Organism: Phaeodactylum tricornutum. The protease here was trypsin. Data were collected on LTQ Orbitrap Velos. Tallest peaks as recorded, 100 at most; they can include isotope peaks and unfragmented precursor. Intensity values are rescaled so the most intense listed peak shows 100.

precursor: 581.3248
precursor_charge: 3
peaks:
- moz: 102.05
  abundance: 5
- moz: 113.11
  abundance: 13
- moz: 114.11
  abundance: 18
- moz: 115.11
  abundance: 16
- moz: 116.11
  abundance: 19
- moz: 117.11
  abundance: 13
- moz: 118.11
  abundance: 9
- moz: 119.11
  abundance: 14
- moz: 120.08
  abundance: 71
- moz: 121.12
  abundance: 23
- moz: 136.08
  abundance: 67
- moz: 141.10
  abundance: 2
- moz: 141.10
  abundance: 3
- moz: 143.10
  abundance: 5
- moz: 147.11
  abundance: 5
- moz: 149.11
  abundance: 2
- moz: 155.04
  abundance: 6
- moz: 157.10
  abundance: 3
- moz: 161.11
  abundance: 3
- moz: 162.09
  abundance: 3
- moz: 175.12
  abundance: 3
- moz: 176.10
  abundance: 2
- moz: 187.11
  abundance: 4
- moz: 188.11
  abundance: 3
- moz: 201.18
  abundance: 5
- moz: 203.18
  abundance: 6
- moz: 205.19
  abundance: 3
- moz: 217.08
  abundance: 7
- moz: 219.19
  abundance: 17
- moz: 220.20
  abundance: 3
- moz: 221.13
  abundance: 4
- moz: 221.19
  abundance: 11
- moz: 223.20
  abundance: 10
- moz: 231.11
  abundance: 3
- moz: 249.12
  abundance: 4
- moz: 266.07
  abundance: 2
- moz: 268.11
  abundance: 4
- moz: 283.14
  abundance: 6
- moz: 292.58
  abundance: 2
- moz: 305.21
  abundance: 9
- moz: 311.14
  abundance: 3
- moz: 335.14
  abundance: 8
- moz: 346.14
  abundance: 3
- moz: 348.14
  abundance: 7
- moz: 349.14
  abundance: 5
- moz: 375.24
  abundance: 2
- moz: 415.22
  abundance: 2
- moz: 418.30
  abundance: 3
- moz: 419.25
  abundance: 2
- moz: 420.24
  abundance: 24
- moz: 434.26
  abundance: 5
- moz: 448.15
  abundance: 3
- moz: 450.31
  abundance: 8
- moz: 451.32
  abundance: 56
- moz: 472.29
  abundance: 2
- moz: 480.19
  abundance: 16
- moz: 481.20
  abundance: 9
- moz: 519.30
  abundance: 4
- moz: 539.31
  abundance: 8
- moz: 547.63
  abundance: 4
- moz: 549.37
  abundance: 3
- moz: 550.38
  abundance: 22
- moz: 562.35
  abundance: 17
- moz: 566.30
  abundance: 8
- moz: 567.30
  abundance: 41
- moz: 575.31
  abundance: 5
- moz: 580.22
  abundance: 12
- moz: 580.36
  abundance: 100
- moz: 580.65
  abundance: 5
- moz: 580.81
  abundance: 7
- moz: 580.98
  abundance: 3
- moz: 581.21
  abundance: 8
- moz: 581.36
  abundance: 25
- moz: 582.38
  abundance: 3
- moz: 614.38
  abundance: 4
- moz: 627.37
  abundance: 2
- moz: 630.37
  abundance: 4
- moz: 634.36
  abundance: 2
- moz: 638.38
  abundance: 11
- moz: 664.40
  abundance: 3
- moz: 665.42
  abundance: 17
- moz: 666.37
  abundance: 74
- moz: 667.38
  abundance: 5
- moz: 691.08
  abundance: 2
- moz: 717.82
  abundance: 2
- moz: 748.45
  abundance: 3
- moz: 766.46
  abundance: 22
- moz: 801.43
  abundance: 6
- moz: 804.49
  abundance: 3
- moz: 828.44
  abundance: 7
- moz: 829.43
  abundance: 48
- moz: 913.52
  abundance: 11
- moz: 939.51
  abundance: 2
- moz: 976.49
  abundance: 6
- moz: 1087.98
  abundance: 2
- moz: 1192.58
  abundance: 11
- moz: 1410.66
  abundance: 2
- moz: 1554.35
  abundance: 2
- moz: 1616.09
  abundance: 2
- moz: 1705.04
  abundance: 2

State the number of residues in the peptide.
A total of 9 residues.

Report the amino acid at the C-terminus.
K = lysine.

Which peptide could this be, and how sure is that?
  (itraq8)-DFVYFTDVK(itraq8) (near certain)

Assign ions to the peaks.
[(113.11, "reporter ion"), (114.11, "reporter ion"), (115.11, "reporter ion"), (116.11, "reporter ion"), (117.11, "reporter ion"), (118.11, "reporter ion"), (119.11, "reporter ion"), (121.12, "reporter ion"), (136.08, "immonium Y"), (217.08, "int. TD"), (221.13, "int. FT-CO"), (231.11, "int. FT-H2O"), (249.12, "int. FT"), (283.14, "int. YF-CO"), (305.21, "whole tag"), (311.14, "int. YF"), (420.24, "b1"), (451.32, "y1"), (539.31, "a2"), (550.38, "y2"), (567.30, "b2"), (575.31, "parent-H2O^3"), (638.38, "a3"), (666.37, "b3"), (748.45, "y4-H2O"), (766.46, "y4"), (801.43, "a4"), (829.43, "b4"), (913.52, "y5"), (1192.58, "b7")]

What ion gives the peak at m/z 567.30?
m/z 567.30 is due to b2, that is, the first 2 residues (DF), charge 1+.